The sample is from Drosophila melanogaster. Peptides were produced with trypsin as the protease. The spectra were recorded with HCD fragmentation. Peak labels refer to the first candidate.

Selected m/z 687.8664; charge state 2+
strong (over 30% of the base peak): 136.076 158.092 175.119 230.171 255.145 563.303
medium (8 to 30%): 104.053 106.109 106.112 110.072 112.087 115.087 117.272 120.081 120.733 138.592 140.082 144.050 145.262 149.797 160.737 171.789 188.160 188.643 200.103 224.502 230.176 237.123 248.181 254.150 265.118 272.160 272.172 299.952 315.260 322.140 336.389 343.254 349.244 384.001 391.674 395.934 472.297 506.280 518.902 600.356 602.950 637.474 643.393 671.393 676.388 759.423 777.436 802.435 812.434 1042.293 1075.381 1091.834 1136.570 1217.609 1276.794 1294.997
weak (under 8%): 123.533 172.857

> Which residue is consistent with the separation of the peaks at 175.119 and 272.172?
The spacing of 97.053 matches proline (P), whose residue mass is 97.053.

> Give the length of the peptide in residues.
Residues: 9.

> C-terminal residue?
R (arginine).

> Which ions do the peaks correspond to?
175.119 -> y1 +R, 272.172 -> y2 +P, 812.434 -> y6, 506.280 -> b2 +(+229.16)-FE, 563.303 -> b3 +G, 676.388 -> b4 +I, 777.436 -> b5 +T, 158.092 -> y1-NH3, 255.145 -> y2-NH3, 759.423 -> b5-H2O, 349.244 -> a1, 254.150 -> int GIT-H2O, 272.160 -> int GIT, 112.087 -> R-NH3 immonium, 120.081 -> F immonium, 136.076 -> Y immonium, 230.171 -> tag ion

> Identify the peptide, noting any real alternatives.
(+229.16)-FEGITYYPR - very strong

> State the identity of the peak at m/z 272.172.
The ion at m/z 272.172 is y2, corresponding to the last 2 residues (PR), charge 1+.

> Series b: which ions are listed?
b2, b3, b4 and b5.